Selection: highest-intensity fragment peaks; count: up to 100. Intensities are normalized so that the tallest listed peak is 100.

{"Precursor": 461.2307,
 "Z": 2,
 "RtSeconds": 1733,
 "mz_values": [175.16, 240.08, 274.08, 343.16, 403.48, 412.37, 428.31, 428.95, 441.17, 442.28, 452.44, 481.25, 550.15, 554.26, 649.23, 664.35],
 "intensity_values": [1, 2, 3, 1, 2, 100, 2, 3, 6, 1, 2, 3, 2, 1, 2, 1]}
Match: [-17.0265]-QKQIS[+79.9663]VR
Est. probability: 99%
Lower-ranked matches: none in contention
Molecular formula: C36H65N12O14P | Monoisotopic mass: 920.4481 Da | Error: -1.3 ppm | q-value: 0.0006 | Observed mass: 920.447 Da | Stretches of unproven order: Q1-K2, Q3-I4
Annotation: y1 at 175.16 | y2 at 274.08 | y3 at 441.17 | b2 at 240.08 | b4 at 481.25 | y3-H3PO4 at 343.16 | b6-H3PO4 at 649.23 | precursor-H3PO4²⁺ at 412.37 | precursor-H2O²⁺ at 452.44 | y3 iso1 at 442.28

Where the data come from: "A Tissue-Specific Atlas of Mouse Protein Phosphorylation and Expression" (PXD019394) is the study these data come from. Organism of origin: Mus musculus. The enzyme used for digestion was trypsin. The instrument was LTQ Orbitrap, and the fragmentation method was CID. Expect fragment mass errors of up to 0.5 m/z.